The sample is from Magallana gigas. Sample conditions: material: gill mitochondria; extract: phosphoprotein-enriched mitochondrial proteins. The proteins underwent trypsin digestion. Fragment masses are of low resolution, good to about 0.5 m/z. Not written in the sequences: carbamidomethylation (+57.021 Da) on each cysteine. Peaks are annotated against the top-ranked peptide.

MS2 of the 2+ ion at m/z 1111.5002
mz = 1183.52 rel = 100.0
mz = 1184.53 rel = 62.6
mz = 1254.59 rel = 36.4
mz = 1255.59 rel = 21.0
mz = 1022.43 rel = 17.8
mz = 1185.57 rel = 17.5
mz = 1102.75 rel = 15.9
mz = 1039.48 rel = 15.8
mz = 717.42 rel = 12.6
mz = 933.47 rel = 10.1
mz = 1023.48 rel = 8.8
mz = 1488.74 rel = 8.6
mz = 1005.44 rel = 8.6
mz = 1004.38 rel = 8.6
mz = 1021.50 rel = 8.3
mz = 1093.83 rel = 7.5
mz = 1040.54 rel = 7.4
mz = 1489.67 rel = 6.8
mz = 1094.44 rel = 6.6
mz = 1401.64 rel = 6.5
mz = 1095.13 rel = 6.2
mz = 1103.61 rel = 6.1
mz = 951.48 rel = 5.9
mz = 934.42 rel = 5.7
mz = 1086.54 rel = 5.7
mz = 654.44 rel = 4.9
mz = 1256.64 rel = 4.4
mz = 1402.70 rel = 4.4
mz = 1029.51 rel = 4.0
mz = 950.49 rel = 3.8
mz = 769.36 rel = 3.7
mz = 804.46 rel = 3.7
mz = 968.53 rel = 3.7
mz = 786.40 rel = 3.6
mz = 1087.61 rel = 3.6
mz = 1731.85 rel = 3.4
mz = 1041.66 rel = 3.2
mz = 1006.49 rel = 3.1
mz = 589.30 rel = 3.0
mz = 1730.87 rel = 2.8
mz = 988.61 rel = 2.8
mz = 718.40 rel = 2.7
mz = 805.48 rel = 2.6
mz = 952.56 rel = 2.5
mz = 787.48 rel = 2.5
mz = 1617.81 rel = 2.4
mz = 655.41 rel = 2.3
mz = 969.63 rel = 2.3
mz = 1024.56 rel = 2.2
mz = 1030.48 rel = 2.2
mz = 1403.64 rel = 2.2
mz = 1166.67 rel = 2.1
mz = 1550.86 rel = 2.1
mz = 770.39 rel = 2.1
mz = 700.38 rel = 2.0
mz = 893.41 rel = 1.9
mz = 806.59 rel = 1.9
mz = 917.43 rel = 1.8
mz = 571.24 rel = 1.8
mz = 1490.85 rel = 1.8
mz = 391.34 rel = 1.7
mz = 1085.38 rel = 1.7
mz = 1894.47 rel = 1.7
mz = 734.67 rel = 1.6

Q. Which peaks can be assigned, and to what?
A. 589.30 is b5-NH3, 654.44 is y5, 655.41 is y5 isotope, 717.42 is b6-NH3, 718.40 is b6-NH3 isotope, 769.36 is y6, 770.39 is y6 isotope, 804.46 is b7-NH3, 950.49 is b8-H2O, 951.48 is b8-NH3, 952.56 is b8-NH3 isotope, 968.53 is b8, 969.63 is b8 isotope, 1004.38 is y17^2, 1021.50 is b9-H2O, 1022.43 is b9-NH3, 1023.48 is b9-NH3 isotope, 1029.51 is y8, 1030.48 is y8 isotope, 1039.48 is b9, 1040.54 is b9 isotope, 1086.54 is y9, 1087.61 is y9 isotope, 1102.75 is parent-H2O^2, 1183.52 is y10, 1184.53 is y10 isotope, 1254.59 is y11, 1255.59 is y11 isotope, 1401.64 is y12, 1402.70 is y12 isotope, 1488.74 is y13, 1489.67 is y13 isotope, 1730.87 is y15, 1731.85 is y15 isotope

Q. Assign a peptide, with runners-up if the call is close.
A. {"QSLYNQSFAPGPYDNFSMR": 0.99}

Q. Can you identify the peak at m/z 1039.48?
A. You are looking at b9 at m/z 1039.48, which corresponds to the first 9 residues (QSLYNQSFA), charge 1+.

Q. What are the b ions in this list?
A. b8 and b9.

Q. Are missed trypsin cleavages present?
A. It has none.